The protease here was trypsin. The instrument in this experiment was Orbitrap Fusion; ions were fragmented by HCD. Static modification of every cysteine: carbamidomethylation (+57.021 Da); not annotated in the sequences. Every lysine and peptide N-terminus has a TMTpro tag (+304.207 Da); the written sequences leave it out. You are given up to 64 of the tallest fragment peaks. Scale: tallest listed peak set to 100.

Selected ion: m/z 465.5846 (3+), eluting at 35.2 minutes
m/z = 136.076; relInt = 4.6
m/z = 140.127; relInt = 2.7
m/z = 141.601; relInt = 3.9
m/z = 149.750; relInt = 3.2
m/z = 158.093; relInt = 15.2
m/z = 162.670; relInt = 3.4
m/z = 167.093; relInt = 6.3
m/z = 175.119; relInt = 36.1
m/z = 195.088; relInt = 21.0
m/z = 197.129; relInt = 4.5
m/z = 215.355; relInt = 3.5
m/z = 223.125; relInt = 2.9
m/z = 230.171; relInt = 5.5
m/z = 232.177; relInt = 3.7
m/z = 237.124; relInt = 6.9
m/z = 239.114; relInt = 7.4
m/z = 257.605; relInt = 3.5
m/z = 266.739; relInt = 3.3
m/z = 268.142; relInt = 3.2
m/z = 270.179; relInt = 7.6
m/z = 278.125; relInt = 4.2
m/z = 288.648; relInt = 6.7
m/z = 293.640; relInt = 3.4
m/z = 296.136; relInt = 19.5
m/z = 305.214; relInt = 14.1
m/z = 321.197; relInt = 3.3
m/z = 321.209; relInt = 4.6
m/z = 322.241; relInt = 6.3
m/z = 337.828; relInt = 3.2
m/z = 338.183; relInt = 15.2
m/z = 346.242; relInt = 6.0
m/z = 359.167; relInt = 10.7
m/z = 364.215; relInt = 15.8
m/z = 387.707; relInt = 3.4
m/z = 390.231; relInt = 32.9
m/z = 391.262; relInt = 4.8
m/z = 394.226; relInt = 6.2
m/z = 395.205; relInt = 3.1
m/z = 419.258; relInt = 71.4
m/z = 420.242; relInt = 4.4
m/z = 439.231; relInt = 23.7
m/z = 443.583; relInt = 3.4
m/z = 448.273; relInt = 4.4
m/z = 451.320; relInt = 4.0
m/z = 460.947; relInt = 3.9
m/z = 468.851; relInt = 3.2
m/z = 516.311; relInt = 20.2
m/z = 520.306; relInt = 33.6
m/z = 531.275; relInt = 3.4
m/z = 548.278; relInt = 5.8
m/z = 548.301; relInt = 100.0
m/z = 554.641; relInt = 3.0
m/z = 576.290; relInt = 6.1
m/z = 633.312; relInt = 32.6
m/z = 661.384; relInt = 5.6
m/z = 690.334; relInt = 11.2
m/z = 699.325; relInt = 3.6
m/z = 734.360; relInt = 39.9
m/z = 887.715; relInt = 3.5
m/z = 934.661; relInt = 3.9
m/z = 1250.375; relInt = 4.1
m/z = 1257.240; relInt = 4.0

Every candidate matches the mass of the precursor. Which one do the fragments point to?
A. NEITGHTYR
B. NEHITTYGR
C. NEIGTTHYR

It's A: NEITGHTYR. b and y ions matched in the spectrum: 10 for A, 4 for B and 8 for C.

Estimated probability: 99%
Annotation:
Imm-Y 136.08
y(1)-17 158.09
internal GH-28 167.09
y(1) 175.12
internal GH 195.09
internal HT 239.11
internal TGH-18 278.13
y(4)^2 288.65
internal TGH 296.14
cleaved tag 305.21
y(2) 338.18
y(6)-17^2 359.17
a(1) 391.26
b(1) 419.26
y(3) 439.23
a(2) 520.31
b(2)-17 531.28
b(2) 548.30
y(4) 576.29
y(5) 633.31
b(3) 661.38
y(6) 734.36